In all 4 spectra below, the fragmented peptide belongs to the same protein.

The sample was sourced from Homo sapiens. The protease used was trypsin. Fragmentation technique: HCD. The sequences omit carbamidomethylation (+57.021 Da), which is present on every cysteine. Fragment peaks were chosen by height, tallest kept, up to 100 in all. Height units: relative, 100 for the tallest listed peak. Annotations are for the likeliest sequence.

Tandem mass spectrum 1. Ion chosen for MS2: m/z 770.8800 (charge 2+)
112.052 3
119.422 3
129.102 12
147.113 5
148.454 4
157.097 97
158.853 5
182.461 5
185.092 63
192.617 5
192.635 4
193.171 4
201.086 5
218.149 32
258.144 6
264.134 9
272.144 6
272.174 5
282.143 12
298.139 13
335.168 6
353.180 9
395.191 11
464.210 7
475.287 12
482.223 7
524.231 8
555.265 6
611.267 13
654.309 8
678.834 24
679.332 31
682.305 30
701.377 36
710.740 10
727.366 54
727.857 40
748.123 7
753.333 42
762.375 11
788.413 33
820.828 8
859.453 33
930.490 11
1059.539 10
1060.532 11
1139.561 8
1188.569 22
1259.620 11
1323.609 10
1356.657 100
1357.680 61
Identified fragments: 129.102 (y1-H2O), 147.113 (y1), 157.097 (a2), 185.092 (b2), 201.086 (internal AE), 218.149 (y2), 258.144 (internal EK), 264.134 (b3-H2O), 282.143 (b3), 298.139 (internal PAE), 335.168 (b4-H2O), 353.180 (b4), 395.191 (internal PPAE), 464.210 (b5-H2O), 475.287 (y4), 482.223 (b5), 524.231 (internal PPAEE), 611.267 (b6), 654.309 (a7), 678.834 (y13^2), 679.332 (y13^2 M+1), 682.305 (b7), 701.377 (y6), 727.366 (y14^2), 753.333 (b8), 762.375 (precursor-NH3^2), 788.413 (y7), 859.453 (y8), 930.490 (y9), 1059.539 (y10), 1188.569 (y11), 1259.620 (y12), 1323.609 (b13), 1356.657 (y13)
Likeliest peptide: SPPAEEAASPEKEAK
Confidence: 99%
Runners-up: -

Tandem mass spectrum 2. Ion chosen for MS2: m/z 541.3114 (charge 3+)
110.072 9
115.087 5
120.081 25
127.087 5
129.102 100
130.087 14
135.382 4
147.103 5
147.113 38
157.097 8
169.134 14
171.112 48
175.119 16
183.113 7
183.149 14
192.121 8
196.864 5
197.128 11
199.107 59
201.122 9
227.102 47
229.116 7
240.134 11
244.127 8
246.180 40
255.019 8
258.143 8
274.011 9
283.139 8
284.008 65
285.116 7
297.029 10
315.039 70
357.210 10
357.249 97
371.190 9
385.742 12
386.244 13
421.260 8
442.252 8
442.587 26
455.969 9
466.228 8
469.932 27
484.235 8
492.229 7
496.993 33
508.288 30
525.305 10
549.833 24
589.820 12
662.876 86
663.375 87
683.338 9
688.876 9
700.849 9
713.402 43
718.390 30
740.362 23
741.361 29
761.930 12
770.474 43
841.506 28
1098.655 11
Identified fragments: 129.102 (y1-H2O), 130.087 (y1-NH3), 147.113 (y1), 169.134 (a2), 197.128 (b2), 240.134 (internal APA), 246.180 (y2), 357.210 (y3-H2O), 385.742 (y7^2), 421.260 (y8^2), 442.252 (y12^3), 508.288 (y14^3), 525.305 (internal PAKVE), 549.833 (y10^2), 662.876 (y12^2), 663.375 (y12^2 M+1), 688.876 (b13^2), 713.402 (y13^2), 761.930 (y14^2), 770.474 (y7), 841.506 (y8), 1098.655 (y10)
Likeliest peptide: VPTPEKEAPAKVEVK
Confidence: 99%
Runners-up: -

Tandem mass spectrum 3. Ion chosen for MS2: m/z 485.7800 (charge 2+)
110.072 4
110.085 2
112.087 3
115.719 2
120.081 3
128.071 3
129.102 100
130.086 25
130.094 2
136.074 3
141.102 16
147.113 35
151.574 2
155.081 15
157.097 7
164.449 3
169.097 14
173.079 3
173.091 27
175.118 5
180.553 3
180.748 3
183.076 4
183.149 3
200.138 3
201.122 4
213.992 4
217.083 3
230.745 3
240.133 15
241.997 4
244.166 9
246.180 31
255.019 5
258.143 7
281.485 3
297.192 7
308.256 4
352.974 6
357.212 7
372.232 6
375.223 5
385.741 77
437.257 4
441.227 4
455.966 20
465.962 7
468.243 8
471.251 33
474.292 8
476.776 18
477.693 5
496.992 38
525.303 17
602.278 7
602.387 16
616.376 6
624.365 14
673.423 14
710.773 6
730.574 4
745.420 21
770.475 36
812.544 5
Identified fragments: 129.102 (y1-H2O), 130.086 (y1-NH3), 141.102 (internal AP-CO), 147.113 (y1), 169.097 (internal AP), 173.091 (a2), 183.076 (b2-H2O), 200.138 (internal AK), 240.133 (b5-H2O^2), 246.180 (y2), 297.192 (internal PAK), 357.212 (y3-H2O), 375.223 (y3), 385.741 (y7^2), 474.292 (y4), 476.776 (precursor-H2O^2), 525.303 (internal PAKVE), 602.387 (y5), 673.423 (y6), 770.475 (y7)
Likeliest peptide: EAPAKVEVK
Confidence: 99%
Runners-up: -

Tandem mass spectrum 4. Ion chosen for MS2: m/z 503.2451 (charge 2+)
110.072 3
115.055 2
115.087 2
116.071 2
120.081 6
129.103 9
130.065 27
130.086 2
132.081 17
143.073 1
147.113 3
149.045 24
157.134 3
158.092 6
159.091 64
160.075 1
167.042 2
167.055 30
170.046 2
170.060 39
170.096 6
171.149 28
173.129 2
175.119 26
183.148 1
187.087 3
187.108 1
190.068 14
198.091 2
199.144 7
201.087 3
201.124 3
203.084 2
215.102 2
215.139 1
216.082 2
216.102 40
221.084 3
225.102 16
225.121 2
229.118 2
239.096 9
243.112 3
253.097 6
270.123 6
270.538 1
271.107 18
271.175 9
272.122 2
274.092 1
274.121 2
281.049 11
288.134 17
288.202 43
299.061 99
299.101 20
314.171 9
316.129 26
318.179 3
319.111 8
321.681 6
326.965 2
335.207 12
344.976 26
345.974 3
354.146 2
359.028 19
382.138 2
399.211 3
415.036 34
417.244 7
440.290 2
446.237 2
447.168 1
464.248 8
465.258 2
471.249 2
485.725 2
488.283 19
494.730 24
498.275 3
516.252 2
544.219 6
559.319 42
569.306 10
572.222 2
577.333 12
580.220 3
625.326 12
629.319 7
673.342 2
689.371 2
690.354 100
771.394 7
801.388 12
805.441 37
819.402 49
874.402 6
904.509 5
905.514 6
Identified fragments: 158.092 (y1-NH3), 159.091 (imm(W)), 175.119 (y1), 271.175 (y2-NH3), 272.122 (internal AAQ[+0.9840]), 274.121 (internal MAA), 288.134 (a2), 288.202 (y2), 314.171 (internal AQ[+0.9840]L), 316.129 (b2), 417.244 (y3), 447.168 (b3), 488.283 (y4), 494.730 (precursor-NH3^2), 559.319 (y5), 690.354 (y6), 801.388 (y7-H2O), 819.402 (y7)
Likeliest peptide: WEMAAQ[+0.9840]LR
Confidence: 99%
Runners-up: -

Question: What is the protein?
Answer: Neurofilament heavy polypeptide (NEFH, P12036).

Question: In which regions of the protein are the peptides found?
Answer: WEMAAQLR (376-383), SPPAEEAASPEKEAK (503-517), VPTPEKEAPAKVEVK (903-917), EAPAKVEVK (909-917).

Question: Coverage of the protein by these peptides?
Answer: 4% coverage, from 38 of 1020 residues.